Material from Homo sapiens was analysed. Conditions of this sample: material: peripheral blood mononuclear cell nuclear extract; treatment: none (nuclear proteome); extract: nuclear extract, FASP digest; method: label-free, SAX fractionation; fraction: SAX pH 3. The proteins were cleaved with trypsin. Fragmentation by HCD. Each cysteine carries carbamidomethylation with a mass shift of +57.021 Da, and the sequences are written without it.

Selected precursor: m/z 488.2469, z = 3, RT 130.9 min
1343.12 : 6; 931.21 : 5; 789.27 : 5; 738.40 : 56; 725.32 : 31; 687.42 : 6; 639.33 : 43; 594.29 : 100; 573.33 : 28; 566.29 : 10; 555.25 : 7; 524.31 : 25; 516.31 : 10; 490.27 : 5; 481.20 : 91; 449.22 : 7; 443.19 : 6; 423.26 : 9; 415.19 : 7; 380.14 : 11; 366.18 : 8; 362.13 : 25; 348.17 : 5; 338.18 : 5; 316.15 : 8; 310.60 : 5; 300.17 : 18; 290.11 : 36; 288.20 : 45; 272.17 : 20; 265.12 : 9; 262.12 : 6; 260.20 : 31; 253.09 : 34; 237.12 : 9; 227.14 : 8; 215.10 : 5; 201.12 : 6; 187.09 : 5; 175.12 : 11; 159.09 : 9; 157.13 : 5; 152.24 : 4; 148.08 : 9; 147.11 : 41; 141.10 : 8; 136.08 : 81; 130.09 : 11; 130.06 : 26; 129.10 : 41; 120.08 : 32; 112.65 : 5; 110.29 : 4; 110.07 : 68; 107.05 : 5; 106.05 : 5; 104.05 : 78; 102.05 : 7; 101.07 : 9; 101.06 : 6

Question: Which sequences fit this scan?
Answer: HDLDLMVDTYIK - 99%

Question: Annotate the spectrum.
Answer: 147.11 y1, 260.20 y2, 423.26 y3, 524.31 y4, 639.33 y5, 738.40 y6, 253.09 b2, 366.18 b3, 481.20 b4, 594.29 b5, 725.32 b6, 129.10 y1-18, 130.09 y1-17, 348.17 b3-18, 338.18 a3, 566.29 a5, 215.10 internal VD, 237.12 internal TY-28, 265.12 internal TY, 316.15 internal VDT, 362.13 internal DTY-18, 380.14 internal DTY, 104.05 Imm-M, 110.07 Imm-H, 136.08 Imm-Y

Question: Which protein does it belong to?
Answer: 52 kDa repressor of the inhibitor of the protein kinase (THAP12, O43422), residues 731 to 742.